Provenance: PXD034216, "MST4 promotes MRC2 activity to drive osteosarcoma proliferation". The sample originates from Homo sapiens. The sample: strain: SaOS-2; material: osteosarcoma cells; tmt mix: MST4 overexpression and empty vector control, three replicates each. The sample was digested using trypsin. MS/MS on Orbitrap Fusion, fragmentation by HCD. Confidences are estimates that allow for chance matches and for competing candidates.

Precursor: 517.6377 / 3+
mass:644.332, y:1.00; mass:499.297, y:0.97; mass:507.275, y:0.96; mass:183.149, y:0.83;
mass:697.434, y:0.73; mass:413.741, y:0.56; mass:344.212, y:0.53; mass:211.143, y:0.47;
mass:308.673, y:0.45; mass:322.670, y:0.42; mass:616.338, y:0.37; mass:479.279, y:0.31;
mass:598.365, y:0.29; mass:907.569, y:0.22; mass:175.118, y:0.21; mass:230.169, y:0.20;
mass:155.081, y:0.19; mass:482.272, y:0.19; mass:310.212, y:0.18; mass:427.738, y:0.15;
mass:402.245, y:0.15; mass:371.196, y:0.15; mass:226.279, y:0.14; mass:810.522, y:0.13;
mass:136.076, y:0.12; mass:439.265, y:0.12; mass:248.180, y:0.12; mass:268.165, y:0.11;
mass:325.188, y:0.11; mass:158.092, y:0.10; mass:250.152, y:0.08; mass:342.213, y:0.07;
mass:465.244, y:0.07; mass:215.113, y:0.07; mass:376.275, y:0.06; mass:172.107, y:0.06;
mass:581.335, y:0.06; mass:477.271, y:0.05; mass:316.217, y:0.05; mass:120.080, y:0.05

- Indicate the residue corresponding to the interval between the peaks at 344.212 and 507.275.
  Spacing 163.063 -> tyrosine (Y), residue mass 163.063.

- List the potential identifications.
  [TMT6plex]-NYHPIVVPGLGR, probability 0.99

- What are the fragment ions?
  136.076 is imm Y; 155.081 is int(PG); 158.092 is y1-NH3; 175.118 is y1; 183.149 is int(PI-CO); 211.143 is int(PI); 215.113 is y2-NH3; 230.169 is cleaved tag; 250.152 is y5++; 268.165 is int(PGL); 310.212 is int(PIV); 316.217 is a1; 322.670 is b3++; 325.188 is int(PGLG); 344.212 is b1; 371.196 is b4++; 402.245 is y4; 427.738 is b5++; 477.271 is b6++; 479.279 is a2; 482.272 is y5-NH3; 499.297 is y5; 507.275 is b2; 581.335 is y6-NH3; 598.365 is y6; 616.338 is a3; 644.332 is b3; 697.434 is y7; 810.522 is y8; 907.569 is y9

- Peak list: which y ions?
  y1, y4, y5, y6, y7, y8 and y9.

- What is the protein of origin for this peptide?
  General transcription factor 3C polypeptide 1 (GTF3C1, Q12789), residues 778 to 789.

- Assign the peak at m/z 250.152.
  The annotation at m/z 250.152 is y5++, which stands for the last 5 residues (PGLGR), charge 2+.